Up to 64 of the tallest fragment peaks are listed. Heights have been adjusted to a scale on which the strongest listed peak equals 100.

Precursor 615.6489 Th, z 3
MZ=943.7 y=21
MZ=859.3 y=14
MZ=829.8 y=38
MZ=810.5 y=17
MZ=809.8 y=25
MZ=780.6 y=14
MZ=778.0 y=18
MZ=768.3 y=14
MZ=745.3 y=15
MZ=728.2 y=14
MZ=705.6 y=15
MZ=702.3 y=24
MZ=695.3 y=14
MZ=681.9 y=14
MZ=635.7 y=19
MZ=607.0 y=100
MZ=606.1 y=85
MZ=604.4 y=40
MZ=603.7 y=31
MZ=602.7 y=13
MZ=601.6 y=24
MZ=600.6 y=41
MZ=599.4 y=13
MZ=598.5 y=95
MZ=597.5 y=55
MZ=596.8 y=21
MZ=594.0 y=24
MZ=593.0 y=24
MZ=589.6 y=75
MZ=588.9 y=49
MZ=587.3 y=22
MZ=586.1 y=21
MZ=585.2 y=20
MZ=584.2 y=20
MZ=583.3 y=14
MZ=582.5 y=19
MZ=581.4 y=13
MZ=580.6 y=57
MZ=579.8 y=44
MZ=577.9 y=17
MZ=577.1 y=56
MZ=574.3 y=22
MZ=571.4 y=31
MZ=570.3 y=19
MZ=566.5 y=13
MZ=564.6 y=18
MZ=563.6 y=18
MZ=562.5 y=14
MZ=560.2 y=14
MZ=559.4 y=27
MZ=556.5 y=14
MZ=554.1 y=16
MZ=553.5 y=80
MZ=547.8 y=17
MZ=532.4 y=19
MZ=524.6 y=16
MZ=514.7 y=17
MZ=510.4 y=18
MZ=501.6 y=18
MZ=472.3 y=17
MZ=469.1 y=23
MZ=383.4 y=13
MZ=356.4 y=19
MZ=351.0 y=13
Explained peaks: no assignments
Peptide call: no peptide assigned

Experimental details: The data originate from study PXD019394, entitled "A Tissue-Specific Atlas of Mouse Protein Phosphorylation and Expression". Organism(s): Mus musculus. Recorded for this sample: run type: fraction series; material: brain; extract: whole proteome, in-gel tryptic digest; fraction: 1. Digestion enzyme: trypsin. Acquisition: CID on LTQ Orbitrap. Fragment m/z values are accurate only to about 0.5.